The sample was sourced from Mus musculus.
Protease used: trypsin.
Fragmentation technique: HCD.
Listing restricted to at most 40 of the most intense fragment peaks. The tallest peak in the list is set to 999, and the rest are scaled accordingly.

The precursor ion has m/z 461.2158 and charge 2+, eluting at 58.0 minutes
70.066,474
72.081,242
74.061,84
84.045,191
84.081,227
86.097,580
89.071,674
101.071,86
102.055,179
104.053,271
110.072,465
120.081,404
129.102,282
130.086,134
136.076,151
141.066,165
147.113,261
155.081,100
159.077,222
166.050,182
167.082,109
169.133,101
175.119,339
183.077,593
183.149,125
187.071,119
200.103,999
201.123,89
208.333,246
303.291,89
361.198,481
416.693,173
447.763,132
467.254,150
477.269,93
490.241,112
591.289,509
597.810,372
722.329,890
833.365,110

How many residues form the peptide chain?
It contains 7 residues.

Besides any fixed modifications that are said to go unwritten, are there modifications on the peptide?
The answer is no.

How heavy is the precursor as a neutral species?
The m/z less the proton mass (1.00728), all multiplied by 2, is 920.417 Da.

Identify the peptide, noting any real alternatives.
AQMTEWR
Match confidence: 0.99
Next best: nothing close

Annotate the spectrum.
175.119 [y1], 361.198 [y2], 490.241 [y3], 591.289 [y4], 722.329 [y5], 200.103 [b2], 833.365 [y6-NH3], 416.693 [y6-H2O++], 183.077 [b2-NH3], 74.061 [Imm-T], 84.045 [Imm-E-H2O], 101.071 [Imm-Q], 102.055 [Imm-E], 104.053 [Imm-M]

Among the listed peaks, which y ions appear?
y1, y2, y3, y4 and y5.